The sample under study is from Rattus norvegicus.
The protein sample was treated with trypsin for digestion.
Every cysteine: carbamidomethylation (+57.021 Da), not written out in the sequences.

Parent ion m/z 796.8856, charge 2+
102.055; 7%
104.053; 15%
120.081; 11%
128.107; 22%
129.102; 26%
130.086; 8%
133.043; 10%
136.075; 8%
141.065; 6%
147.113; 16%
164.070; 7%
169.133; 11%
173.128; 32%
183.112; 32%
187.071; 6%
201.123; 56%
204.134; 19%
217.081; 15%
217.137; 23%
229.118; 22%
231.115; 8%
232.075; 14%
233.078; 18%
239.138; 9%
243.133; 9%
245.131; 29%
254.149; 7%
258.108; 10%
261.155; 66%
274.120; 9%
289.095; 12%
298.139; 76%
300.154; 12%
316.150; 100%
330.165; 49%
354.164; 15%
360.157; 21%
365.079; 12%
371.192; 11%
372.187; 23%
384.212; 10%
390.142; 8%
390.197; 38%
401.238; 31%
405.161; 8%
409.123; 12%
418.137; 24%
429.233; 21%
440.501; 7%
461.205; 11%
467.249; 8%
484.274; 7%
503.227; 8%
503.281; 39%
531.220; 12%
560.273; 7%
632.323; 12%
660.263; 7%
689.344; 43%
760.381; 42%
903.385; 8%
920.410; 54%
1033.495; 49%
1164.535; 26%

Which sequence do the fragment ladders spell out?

Precursor m/z 796.8856 at 2+ works out to 1591.757 Da neutral mass.

In the y series, reading runs from the C-terminus and begins at water plus a proton (19.018):
y1 147.113: +128.095 = K
y2 204.134: +57.021 = G
y3 261.155: +57.021 = G
y4 390.197: +129.042 = E
y5 503.281: +113.084 = L/I
y6 632.323: +129.042 = E
y7 689.344: +57.021 = G
y8 760.381: +71.037 = A
y9 920.410: +160.029 = C(+57.02)
y10 1033.495: +113.085 = L/I
y11 1164.535: +131.040 = M
The last y ion falls 428.23 short of MH+, which corresponds to an open gap

b ions in order from the N-terminus, measured from a proton (1.007):
b2 201.123: +200.116 = maybe L/I + S, or T + V; order not shown
b3 316.150: +115.027 = D
b4 429.233: +113.083 = L/I
b5 560.273: +131.040 = M

The steps fix [gap 200.116]DLMLCAGELEGGK, where a mass stands for residues that they leave open. I and L are not distinguished.

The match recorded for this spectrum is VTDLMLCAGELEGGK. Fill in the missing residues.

The gap of 200.116 is VT, calculated 200.116.
Peptide mass: 1591.759 Da (calculated).

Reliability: 0.99
Peak labels: 102.055 E immonium, 104.053 M immonium, 129.102 y1-H2O, 130.086 y1-NH3, 133.043 C(cam) immonium, 147.113 y1, 173.128 a2, 183.112 b2-H2O, 187.071 int(GE), 201.123 b2, 204.134 y2, 217.081 int(TD), 217.137 int(LM-CO), 229.118 int(DL), 232.075 int(CA), 243.133 int(EL), 245.131 int(LM), 258.108 int(AGE), 261.155 y3, 274.120 int(LC), 289.095 int(CAG), 298.139 b3-H2O, 300.154 int(GEL), 316.150 b3, 330.165 int(TDL), 360.157 int(DLM), 371.192 int(AGEL), 372.187 y4-H2O, 390.197 y4, 401.238 a4, 405.161 int(MLC), 418.137 int(CAGE), 429.233 b4, 461.205 int(TDLM), 503.281 y5, 560.273 b5, 632.323 y6, 689.344 y7, 760.381 y8, 903.385 y9-NH3, 920.410 y9, 1033.495 y10, 1164.535 y11